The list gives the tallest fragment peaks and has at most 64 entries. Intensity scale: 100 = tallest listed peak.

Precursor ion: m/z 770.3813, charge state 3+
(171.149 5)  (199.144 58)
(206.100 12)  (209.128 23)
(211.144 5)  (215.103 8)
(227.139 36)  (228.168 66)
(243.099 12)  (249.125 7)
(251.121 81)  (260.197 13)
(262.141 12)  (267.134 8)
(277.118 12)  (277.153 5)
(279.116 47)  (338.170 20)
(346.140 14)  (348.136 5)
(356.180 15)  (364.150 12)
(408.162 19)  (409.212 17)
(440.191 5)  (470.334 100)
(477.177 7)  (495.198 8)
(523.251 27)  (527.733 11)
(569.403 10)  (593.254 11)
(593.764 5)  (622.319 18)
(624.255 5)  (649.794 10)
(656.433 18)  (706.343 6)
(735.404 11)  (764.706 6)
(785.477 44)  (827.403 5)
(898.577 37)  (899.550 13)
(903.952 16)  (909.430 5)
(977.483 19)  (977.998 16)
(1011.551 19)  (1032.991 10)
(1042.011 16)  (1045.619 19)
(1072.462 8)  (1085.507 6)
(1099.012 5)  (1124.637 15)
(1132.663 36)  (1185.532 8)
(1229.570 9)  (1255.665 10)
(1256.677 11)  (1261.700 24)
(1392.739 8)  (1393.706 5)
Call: (+26)-ISEFGNNEHMILYLVNFDK
Probability correct: 80%
Close rivals: other - 20%
Precursor neutral mass: 2308.122 Da
Matched peaks: y2 (262.141); y3 (409.212); y4 (523.251); y5 (622.319); y6 (735.404); y8 (1011.551); y9 (1124.637); y10 (1255.665); y11 (1392.739); y15(2+) (903.952); y16(2+) (977.483); y17(2+) (1042.011); y18(2+) (1085.507); b2 (227.139); b3 (356.180); b9(2+) (527.733); b10(2+) (593.254); b11(2+) (649.794); b12(2+) (706.343); y17-18(2+) (1032.991); b2-18 (209.128); b3-18 (338.170); a2 (199.144); prec-17(3+) (764.706); internal SEF-18 (346.140); internal SEF (364.150); internal NNEH (495.198); y10 isotope (1256.677)

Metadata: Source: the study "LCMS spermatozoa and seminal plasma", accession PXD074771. The sample is from Equus caballus. Recorded for this sample: material: seminal plasma. Peptides were generated by digestion with trypsin. Peptides were fragmented with HCD and the spectra were recorded on Q Exactive HF.